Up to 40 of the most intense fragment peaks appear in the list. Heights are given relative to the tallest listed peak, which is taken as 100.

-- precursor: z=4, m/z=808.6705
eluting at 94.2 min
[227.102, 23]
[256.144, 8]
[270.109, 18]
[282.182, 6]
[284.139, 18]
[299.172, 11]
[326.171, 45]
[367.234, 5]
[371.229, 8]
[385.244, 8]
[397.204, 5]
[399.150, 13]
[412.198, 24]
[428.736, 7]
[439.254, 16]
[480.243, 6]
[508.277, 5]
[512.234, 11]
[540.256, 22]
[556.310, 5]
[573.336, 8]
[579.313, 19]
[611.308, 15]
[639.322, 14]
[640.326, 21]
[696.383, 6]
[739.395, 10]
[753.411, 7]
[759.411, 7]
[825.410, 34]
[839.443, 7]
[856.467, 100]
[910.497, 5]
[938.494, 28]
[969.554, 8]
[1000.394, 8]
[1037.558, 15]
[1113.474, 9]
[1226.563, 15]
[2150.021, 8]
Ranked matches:
#1 ANLKPGDEIVITYMEHHSNIIPWQQVAK, 90%
Modified residues: none
Monoisotopic mass: 3230.6547 Da
Error: -0.5 ppm
Matched intensity: 57%
Bond coverage: 9 of 27
Measured neutral mass: 3230.653 Da
Order not fixed by the main ion series: A1-L3, K4-E8, I11-N19, Q24-K28
Annotation:
- internal-PGD, 270.109
- b3, 299.172
- internal-PGDE, 399.150
- internal-PWQ, 412.198
- y7(2+), 428.736
- internal-PGDEI, 512.234
- internal-PWQQ, 540.256
- y5-NH3, 556.310
- y5, 573.336
- internal-PWQQV, 639.322
- y6, 759.411
- b8, 825.410
- y7-NH3, 839.443
- y7, 856.467
- a9, 910.497
- b9, 938.494
- y8, 969.554
- b10, 1037.558
- b19, 2150.021

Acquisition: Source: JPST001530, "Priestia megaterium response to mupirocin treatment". Source species: Priestia megaterium NBRC 15308 = ATCC 14581. The sample: strain: NBRC 15308 (ATCC 14581). Protein digestion was performed with trypsin. The measurements were made on Q Exactive.